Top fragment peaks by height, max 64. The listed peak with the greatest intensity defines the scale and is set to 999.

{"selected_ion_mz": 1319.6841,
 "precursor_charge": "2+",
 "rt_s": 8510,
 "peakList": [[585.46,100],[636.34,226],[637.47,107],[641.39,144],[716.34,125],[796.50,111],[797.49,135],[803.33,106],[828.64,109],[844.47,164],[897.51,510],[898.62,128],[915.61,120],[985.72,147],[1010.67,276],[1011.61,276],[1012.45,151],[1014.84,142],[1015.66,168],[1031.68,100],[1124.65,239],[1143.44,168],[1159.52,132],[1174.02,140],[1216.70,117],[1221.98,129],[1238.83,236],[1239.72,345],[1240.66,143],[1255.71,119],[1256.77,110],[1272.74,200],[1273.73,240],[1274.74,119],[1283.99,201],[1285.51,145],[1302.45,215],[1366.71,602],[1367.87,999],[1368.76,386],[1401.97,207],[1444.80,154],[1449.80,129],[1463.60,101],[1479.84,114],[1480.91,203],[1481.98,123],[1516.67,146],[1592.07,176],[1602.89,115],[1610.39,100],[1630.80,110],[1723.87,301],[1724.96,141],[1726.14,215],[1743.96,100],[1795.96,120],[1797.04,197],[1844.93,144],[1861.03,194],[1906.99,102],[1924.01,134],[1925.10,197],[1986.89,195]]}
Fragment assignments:
585.46 → b5-H2O
636.34 → y6
637.47 → y6+i
716.34 → b6
796.50 → y7
844.47 → b7
897.51 → y8
915.61 → b8
1010.67 → y9
1159.52 → b10
1238.83 → y11
1255.71 → b11-NH3
1256.77 → b11-NH3+i
1272.74 → b11
1366.71 → y13
1479.84 → y14
1723.87 → y16
Suggested sequence: ELFNVIQADEIGADIITC(+57.02)PADVVK(+8.01)
Confidence: 90%
Modifications: carbamidomethylation on C18 and a heavy SILAC label on K24
Elemental formula: C110[13C]6H188N26[15N]2O39S
Monoisotopic mass: 2637.3451 Da
Bonds covered: 10 of 23
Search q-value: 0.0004
Species: Staphylococcus aureus
Precursor neutral mass: 2637.354 Da

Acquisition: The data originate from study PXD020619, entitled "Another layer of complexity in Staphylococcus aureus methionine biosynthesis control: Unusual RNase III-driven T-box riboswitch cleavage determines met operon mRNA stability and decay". Source species: Staphylococcus aureus subsp. aureus str. Newman. Peptides were produced with trypsin as the protease. Fragmented by CID. Expect fragment mass errors of up to 0.5 m/z.